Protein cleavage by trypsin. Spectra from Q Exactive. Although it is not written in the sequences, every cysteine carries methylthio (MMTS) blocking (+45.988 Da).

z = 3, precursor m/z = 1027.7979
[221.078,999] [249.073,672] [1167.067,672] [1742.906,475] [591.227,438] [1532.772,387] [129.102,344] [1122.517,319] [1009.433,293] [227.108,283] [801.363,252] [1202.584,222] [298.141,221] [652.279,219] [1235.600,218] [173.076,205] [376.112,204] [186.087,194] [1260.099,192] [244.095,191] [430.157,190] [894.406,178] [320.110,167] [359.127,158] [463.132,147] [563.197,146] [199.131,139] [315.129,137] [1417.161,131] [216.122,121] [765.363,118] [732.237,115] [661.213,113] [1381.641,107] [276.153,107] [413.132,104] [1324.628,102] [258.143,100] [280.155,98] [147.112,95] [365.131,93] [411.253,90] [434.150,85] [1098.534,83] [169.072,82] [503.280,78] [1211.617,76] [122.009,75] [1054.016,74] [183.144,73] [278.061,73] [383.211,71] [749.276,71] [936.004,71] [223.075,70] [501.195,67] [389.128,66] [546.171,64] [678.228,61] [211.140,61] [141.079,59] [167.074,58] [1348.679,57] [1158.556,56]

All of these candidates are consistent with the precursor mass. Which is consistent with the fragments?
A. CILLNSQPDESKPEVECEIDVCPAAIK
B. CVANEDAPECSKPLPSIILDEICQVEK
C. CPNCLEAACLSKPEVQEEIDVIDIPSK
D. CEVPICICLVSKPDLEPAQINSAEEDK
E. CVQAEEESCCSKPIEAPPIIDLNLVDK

Choice B (CVANEDAPECSKPLPSIILDEICQVEK).

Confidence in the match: 99%
Ion assignments:
147.11: y1
276.15: y2
503.28: y4
652.28: y5
765.36: y6
894.41: y7
1009.43: y8
1122.52: y9
1235.60: y10
1348.68: y11
1532.77: y13
1742.91: y15
936.00: y16^2+
1054.02: y18^2+
1167.07: y20^2+
1202.58: y21^2+
1260.10: y22^2+
1324.63: y23^2+
1381.64: y24^2+
1417.16: y25^2+
249.07: b2
320.11: b3
434.15: b4
563.20: b5
678.23: b6
129.10: y1-H2O
258.14: y2-H2O
1158.56: y20-NH3^2+
546.17: b5-NH3
732.24: b7-NH3
122.01: a1
221.08: a2
186.09: AN internal
244.10: NE internal
278.06: CQ internal
298.14: APE internal
315.13: ANE internal
365.13: CSK internal
430.16: ANED internal
463.13: PECS internal
591.23: PECSK internal